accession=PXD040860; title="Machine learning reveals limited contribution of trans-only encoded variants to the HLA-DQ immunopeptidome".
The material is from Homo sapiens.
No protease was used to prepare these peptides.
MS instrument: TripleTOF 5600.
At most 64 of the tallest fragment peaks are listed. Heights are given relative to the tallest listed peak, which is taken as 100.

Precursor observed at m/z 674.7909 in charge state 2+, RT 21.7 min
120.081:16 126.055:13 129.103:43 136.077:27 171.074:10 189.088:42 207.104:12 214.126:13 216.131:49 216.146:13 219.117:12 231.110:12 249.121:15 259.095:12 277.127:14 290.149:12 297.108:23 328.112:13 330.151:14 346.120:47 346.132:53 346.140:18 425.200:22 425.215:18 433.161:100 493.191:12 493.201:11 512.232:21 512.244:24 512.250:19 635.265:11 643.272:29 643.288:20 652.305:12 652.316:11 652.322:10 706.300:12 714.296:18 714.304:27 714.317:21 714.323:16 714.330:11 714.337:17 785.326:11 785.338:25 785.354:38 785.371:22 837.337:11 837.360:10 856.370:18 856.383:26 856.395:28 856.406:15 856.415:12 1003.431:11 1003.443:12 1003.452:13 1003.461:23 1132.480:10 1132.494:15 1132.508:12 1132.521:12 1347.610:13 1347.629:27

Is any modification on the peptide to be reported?
No, none to report.

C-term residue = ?
Glutamate, symbol E.

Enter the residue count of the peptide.
A total of 13 residues.

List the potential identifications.
EESFAAAGFGSFE
Est. probability: 0.99

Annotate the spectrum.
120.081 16 immonium F
126.055 13 unknown
129.103 43 unknown
136.077 27 unknown
171.074 10 unknown
189.088 42 unknown
207.104 12 unknown
214.126 13 unknown
216.131 49 unknown
216.146 13 unknown
219.117 12 unknown
231.110 12 unknown
249.121 15 unknown
259.095 12 b2+
277.127 14 unknown
290.149 12 unknown
297.108 23 unknown
328.112 13 b3-H2O+
330.151 14 unknown
346.120 47 b3+
346.132 53 unknown
346.140 18 unknown
425.200 22 unknown
425.215 18 unknown
433.161 100 unknown
493.191 12 b4+
493.201 11 unknown
512.232 21 unknown
512.244 24 unknown
512.250 19 unknown
635.265 11 b6+
643.272 29 y6+
643.288 20 unknown
652.305 12 unknown
652.316 11 unknown
652.322 10 unknown
706.300 12 b7+
714.296 18 unknown
714.304 27 y7+
714.317 21 unknown
714.323 16 unknown
714.330 11 unknown
714.337 17 unknown
785.326 11 unknown
785.338 25 unknown
785.354 38 y8+
785.371 22 unknown
837.337 11 unknown
837.360 10 unknown
856.370 18 unknown
856.383 26 y9+
856.395 28 unknown
856.406 15 unknown
856.415 12 unknown
1003.431 11 unknown
1003.443 12 unknown
1003.452 13 y10+
1003.461 23 unknown
1132.480 10 unknown
1132.494 15 unknown
1132.508 12 unknown
1132.521 12 unknown
1347.610 13 unknown
1347.629 27 unknown

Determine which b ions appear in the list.
b2, b3, b4, b6 and b7.